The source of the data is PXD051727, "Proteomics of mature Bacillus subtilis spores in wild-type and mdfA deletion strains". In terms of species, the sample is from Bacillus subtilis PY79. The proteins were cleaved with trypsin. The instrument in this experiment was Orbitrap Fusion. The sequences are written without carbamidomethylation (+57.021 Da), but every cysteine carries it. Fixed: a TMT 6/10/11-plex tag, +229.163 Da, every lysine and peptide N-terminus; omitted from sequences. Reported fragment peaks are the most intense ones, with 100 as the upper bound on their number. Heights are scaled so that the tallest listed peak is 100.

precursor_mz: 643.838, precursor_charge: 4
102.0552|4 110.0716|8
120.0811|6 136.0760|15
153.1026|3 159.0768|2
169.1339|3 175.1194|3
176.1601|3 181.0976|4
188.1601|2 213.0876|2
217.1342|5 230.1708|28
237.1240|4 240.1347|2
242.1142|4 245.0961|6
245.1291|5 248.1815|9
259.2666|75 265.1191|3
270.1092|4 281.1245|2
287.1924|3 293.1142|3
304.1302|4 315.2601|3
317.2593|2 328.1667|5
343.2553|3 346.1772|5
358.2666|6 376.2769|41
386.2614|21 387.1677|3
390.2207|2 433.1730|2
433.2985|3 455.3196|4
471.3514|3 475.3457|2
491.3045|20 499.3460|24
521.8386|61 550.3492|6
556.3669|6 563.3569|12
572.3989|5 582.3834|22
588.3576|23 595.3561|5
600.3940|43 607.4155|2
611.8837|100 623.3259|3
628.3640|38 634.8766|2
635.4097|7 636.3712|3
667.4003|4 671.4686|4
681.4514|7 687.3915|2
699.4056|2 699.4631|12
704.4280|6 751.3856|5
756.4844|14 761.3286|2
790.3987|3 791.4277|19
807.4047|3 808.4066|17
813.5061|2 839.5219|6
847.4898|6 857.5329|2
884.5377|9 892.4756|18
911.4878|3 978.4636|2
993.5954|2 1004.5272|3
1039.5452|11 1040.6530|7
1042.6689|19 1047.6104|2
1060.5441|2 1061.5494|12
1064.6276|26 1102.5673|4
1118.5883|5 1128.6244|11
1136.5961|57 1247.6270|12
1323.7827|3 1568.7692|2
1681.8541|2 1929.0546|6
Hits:
  GVLTVGTEGTYEPFTYHDK | 0.99
Theoretical neutral mass: 2571.3263 Da
Taxon: Bacillus subtilis
Neutral mass: 2571.323 Da
Interpreted peaks: 102.0552 = E immonium; 110.0716 = H immonium; 120.0811 = F immonium; 136.0760 = Y immonium; 159.0768 = GT internal; 217.1342 = PF-CO internal; 230.1708 = intact tag; 237.1240 = TY-CO internal; 245.1291 = PF internal; 265.1191 = TY internal; 287.1924 = b1; 293.1142 = YE internal; 328.1667 = PFT-H2O internal; 346.1772 = PFT internal; 358.2666 = a2; 376.2769 = y1; 386.2614 = b2; 471.3514 = a3; 491.3045 = y2; 499.3460 = b3; 572.3989 = a4; 582.3834 = b4-H2O; 600.3940 = b4; 628.3640 = y3; 671.4686 = a5; 681.4514 = b5-H2O; 699.4631 = b5; 756.4844 = b6; 761.3286 = PFTYHD internal; 791.4277 = y4; 839.5219 = b7-H2O; 857.5329 = b7; 892.4756 = y5; 978.4636 = y15-NH3(2+); 1039.5452 = y6; 1118.5883 = y7-H2O; 1136.5961 = y7; 1247.6270 = y8-H2O; 1568.7692 = y11-H2O